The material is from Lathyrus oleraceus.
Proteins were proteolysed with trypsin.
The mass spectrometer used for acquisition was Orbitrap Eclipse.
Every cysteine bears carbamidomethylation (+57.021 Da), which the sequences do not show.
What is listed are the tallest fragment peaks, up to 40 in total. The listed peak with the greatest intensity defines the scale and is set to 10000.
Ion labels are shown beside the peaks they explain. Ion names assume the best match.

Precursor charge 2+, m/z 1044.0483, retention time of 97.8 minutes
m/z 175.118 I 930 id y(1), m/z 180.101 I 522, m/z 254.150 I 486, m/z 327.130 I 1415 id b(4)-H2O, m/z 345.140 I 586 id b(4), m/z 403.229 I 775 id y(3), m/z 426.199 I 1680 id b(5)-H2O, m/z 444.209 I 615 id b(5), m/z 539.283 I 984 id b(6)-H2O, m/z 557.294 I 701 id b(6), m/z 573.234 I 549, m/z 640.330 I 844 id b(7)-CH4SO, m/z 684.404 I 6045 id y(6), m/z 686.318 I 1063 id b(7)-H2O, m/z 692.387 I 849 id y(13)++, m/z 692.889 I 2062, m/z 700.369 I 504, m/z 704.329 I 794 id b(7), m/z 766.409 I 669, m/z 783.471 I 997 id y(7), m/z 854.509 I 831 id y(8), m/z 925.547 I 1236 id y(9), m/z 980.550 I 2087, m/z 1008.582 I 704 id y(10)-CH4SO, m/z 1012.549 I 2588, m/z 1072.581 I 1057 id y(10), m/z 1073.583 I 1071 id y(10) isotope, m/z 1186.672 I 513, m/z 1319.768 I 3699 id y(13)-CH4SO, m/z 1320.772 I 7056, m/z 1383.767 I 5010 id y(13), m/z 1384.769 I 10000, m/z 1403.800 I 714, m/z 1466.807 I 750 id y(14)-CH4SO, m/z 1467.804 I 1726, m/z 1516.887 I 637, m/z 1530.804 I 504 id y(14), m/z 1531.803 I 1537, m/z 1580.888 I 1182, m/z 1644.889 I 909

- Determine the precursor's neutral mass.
  2086.082 Da; that is (m/z − 1.00728) times 2.

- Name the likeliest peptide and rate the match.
  GDATVLM(ox)PTLM(ox)AAVPAILDR
Match probability: 99%

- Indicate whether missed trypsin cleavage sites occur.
  The peptide contains none.

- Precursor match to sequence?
  We calculate m/z 1044.0474, so the error is +0.9 ppm.

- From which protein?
  Long chain acyl-CoA synthetase 9 (KIW84_061175, A0A9D5A3T3, Pisum sativum), residues 338 to 357.